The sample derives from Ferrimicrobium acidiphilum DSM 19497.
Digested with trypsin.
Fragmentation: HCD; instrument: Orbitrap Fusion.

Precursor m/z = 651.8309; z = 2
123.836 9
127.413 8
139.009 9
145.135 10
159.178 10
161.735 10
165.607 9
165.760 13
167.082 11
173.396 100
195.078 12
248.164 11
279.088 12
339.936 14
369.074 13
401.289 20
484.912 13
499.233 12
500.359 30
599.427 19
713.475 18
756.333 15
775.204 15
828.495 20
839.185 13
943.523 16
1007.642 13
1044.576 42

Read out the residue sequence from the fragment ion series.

Neutral precursor mass: 1301.647 Da, from m/z 651.8309 at charge 2+.

Starting from water plus a proton (19.018), the y series reads from the C-terminus:
y? 401.289: +382.271 = a stretch that the mass alone does not identify
y? 500.359: +99.070 = V
y? 599.427: +99.068 = V
y? 713.475: +114.048 = N
y? 828.495: +115.020 = D
y? 943.523: +115.028 = D
y? 1044.576: +101.053 = T
Remainder from the last y ion to MH+: 258.08 = possibly E + E

Combined: <258.08>TDDNVV<382.271>. These steps give only the mass of each gap.

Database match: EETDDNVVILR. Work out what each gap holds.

- EE: calculated 258.085, observed 258.08
- ILR: calculated 382.269, observed 382.271
Peptide mass: 1301.646 Da (calculated).

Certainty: firm, 99%
Assignments:
401.29  y3
500.36  y4
599.43  y5
713.48  y6
828.50  y7
943.52  y8
1044.58  y9